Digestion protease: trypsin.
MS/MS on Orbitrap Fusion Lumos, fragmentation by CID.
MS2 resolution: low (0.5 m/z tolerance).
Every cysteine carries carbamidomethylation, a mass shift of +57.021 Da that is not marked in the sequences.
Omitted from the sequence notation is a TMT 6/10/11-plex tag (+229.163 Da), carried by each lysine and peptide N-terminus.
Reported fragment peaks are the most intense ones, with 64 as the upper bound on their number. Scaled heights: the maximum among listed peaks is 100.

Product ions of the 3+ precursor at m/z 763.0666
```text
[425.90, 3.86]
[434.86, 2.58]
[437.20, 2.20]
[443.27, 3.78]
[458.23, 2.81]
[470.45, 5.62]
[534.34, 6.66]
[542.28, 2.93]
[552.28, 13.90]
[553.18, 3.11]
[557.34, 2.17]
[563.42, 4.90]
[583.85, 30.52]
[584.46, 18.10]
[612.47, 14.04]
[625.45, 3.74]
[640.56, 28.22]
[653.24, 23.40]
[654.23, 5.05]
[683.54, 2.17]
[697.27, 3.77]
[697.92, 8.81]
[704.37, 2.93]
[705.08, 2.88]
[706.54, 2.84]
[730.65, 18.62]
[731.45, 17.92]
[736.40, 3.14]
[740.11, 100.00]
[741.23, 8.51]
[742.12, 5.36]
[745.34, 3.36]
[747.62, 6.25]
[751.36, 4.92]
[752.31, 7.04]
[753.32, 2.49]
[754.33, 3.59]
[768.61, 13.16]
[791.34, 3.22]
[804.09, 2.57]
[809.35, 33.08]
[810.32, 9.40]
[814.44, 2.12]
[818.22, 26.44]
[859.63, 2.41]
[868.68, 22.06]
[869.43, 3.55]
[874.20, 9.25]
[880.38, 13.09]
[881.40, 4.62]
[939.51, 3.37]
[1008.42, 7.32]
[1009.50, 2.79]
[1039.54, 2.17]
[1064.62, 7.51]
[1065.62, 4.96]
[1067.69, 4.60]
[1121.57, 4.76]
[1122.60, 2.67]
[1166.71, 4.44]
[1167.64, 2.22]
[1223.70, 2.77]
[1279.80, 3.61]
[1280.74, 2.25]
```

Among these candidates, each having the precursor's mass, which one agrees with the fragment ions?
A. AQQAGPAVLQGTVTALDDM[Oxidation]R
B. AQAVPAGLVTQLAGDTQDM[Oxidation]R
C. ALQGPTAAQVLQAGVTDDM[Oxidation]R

Candidate C.

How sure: 99%
Ions assigned: {"y3": 437.20, "b3": 542.28, "y4": 552.28, "y4+i": 553.18, "b10^2": 583.85, "b11^2": 640.56, "y5": 653.24, "y5+i": 654.23, "b12^2": 704.37, "b13^2": 740.11, "y6": 752.31, "y6+i": 753.32, "b14^2": 768.61, "y7-H2O": 791.34, "y7": 809.35, "y7+i": 810.32, "b15^2": 818.22, "b16^2": 868.68, "y8": 880.38, "y8+i": 881.40, "b8": 939.51, "y9": 1008.42, "y9+i": 1009.50, "b9": 1067.69, "y10": 1121.57, "y10+i": 1122.60, "b10": 1166.71, "b10+i": 1167.64, "b11": 1279.80, "b11+i": 1280.74}